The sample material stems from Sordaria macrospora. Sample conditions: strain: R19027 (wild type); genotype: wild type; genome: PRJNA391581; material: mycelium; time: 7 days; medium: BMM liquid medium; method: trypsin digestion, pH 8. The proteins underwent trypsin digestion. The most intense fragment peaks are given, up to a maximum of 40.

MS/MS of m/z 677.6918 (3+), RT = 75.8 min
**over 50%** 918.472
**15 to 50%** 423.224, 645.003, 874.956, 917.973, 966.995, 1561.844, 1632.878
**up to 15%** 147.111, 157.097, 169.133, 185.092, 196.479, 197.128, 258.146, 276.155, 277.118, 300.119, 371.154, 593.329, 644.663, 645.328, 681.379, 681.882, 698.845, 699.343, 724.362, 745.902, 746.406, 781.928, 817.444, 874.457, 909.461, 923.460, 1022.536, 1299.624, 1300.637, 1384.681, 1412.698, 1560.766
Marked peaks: 147.111 = y1, 169.133 = a2, 197.128 = b2, 258.146 = y2-H2O, 276.155 = y2, 300.119 = int(PSD), 371.154 = int(PSDA), 423.224 = y3, 593.329 = y5, 644.663 = y18³⁺, 681.379 = y12²⁺, 724.362 = y6, 745.902 = y13²⁺, 874.457 = y16²⁺, 909.461 = y17-NH3²⁺, 917.973 = y17²⁺, 1561.844 = y14, 1632.878 = y15
Interpretation: VPSDAAEALRSPLMGIFEK (prob. 99%)
Calculated monoisotopic mass: 2030.0507 Da | Precursor error: +1.4 ppm | Matched intensity: 38% | Backbone bonds with an ion: 12 of 18 | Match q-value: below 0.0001 | Protein's organism: Sordaria macrospora